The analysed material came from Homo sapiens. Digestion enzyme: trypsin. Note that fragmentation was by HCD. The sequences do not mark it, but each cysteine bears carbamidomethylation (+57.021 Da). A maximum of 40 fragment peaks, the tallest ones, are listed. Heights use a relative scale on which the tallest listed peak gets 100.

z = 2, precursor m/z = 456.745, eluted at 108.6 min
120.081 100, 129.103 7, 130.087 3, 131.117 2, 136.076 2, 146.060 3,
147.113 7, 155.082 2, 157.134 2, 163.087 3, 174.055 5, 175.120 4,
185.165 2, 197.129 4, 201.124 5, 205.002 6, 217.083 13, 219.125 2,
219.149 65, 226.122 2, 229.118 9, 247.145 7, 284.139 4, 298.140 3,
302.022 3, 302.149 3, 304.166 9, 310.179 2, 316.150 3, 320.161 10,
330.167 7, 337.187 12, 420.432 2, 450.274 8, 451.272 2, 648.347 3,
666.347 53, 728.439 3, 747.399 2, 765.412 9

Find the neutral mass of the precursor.
The calculation (m/z − 1.00728) × 2 returns 911.475 Da.

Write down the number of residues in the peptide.
A total of 7 residues.

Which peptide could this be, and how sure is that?
FVSELW(kyn)K, probability 0.90

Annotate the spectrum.
immonium F 120.081
y1-H2O 129.103
y1-NH3 130.087
y1 147.113
int. SE 217.083
a2 219.149
b2 247.145
int. VSE-H2O 298.140
int. LW(kyn) 304.166
int. VSE 316.150
y2-NH3 320.161
int. SEL 330.167
y2 337.187
y3 450.274
y5 666.347
y6-H2O 747.399
y6 765.412

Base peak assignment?
m/z 120.081 represents immonium F, namely the immonium ion of phenylalanine.

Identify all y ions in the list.
y1, y2, y3, y5 and y6.

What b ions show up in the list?
b2.

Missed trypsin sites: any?
No.